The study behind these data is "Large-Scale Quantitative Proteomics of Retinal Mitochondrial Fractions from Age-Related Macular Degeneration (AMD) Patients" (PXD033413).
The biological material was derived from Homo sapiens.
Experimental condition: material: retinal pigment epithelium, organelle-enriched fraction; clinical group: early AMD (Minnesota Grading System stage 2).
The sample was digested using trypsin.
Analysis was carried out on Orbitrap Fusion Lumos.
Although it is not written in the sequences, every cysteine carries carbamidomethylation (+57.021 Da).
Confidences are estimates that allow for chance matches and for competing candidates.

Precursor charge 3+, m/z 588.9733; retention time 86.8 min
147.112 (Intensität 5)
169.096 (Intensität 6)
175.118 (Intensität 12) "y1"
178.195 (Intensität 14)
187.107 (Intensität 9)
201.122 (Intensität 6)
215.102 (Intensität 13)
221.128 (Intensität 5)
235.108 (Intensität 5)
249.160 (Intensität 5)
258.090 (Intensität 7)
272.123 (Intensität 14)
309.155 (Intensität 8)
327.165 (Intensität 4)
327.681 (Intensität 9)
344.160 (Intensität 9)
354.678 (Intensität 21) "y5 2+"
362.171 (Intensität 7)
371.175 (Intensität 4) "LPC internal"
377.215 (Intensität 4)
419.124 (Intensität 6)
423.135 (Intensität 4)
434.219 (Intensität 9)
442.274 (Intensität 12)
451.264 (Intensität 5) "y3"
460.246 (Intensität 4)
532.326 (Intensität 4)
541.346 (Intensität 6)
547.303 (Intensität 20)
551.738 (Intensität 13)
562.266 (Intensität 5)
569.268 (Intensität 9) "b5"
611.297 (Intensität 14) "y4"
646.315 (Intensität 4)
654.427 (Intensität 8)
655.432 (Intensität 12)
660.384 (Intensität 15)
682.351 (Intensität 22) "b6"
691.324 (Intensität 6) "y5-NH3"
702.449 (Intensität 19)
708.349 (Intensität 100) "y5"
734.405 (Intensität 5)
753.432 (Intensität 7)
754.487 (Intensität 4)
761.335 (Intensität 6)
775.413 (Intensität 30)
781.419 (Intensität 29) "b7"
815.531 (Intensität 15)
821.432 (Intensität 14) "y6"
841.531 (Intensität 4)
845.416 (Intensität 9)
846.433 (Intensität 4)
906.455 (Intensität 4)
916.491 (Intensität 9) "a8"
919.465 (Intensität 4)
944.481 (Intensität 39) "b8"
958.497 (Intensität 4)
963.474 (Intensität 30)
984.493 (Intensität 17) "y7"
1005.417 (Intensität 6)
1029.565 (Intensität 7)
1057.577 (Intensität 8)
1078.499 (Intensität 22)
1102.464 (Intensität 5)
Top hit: GPREEIVYLPCIYR, 99%
Molecular formula: C80H125N21O22S | Calculated monoisotopic mass: 1763.9029 Da | Precursor error: -2.7 ppm | Backbone bonds with an ion: 8 of 13 | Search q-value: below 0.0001 | Protein: Methanethiol oxidase (SELENBP1, Q13228) | Taxon: Homo sapiens | Precursor neutral mass: 1763.898 Da